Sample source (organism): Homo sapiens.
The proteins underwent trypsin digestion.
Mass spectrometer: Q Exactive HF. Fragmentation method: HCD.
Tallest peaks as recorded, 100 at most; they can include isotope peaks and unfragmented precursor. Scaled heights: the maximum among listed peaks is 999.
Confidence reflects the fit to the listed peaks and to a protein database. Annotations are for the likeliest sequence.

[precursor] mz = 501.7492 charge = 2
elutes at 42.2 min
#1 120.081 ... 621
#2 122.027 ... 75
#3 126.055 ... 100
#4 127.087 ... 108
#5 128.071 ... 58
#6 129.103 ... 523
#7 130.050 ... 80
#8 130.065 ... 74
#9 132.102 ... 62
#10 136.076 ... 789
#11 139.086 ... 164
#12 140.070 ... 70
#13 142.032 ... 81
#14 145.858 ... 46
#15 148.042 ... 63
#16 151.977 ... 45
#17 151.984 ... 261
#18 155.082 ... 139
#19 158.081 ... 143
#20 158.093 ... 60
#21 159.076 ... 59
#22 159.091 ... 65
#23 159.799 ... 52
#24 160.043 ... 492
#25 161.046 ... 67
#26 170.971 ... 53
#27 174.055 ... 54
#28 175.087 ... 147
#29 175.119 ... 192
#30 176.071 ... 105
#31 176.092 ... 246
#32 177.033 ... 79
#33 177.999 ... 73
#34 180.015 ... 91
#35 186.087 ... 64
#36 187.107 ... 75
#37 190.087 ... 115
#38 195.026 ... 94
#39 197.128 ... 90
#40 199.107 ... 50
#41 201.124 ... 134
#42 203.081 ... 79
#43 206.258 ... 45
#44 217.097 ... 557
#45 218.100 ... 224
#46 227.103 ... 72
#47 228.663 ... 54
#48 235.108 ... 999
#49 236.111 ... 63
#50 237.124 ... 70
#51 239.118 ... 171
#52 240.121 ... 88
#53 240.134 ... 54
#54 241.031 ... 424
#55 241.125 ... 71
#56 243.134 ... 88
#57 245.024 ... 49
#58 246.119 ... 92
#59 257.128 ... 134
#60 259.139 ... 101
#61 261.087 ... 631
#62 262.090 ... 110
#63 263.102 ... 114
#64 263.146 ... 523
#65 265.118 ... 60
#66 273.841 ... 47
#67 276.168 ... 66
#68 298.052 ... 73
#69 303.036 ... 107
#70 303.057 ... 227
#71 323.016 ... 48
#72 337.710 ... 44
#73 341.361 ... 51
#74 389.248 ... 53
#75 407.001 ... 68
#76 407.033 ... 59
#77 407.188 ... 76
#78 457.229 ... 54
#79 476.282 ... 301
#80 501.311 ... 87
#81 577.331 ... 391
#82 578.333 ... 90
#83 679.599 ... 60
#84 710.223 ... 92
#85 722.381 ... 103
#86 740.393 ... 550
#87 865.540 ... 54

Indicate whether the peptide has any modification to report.
No modification to report.

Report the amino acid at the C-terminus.
Arginine (R)

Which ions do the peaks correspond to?
175.119  y1
276.168  y2
389.248  y3
476.282  y4
577.331  y5
740.393  y6
263.102  b2
158.093  y1-NH3
259.139  y2-NH3
722.381  y6-H2O
235.108  a2
120.081  imm. F
136.076  imm. Y
236.111  a2 M+1
578.333  y5 M+1

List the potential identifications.
DFYTSITR
ID confidence: 0.99

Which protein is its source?
Heat shock-related 70 kDa protein 2 (HSPA2, P54652), residues 295 to 302; the same sequence is also encoded elsewhere (other genes: 4).

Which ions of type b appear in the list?
b2.

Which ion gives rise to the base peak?
m/z 235.108, ion a2, the first 2 residues (DF), charge 1+, minus CO.